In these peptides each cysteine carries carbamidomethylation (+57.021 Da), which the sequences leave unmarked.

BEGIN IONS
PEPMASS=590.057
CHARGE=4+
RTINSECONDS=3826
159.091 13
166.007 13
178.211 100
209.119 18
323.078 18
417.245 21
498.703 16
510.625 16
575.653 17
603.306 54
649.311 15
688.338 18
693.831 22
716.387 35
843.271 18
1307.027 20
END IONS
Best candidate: LAWETSAAERAELAAALADIER 60%
Identified fragments: y5 (603.306); y6 (716.387); y3 (417.245); b6 (688.338); b12-H2O 2+ (649.311); Imm-W (159.091)

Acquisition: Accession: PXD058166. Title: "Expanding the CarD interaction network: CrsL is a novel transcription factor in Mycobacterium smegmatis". This sample is of Mycolicibacterium smegmatis origin. Experimental condition: material: cells; genotype: CarD-FLAG; treatment: anhydrotetracycline induction; dose: 1 ng/mL anhydrotetracycline; time: stationary phase (24 h); medium: Middlebrook 7H9 with 0.2% glycerol and 0.05% Tween 80; extract: anti-FLAG immunoprecipitation eluate. The sample was digested using trypsin. Instrument: Orbitrap Fusion Lumos (fragmentation by HCD).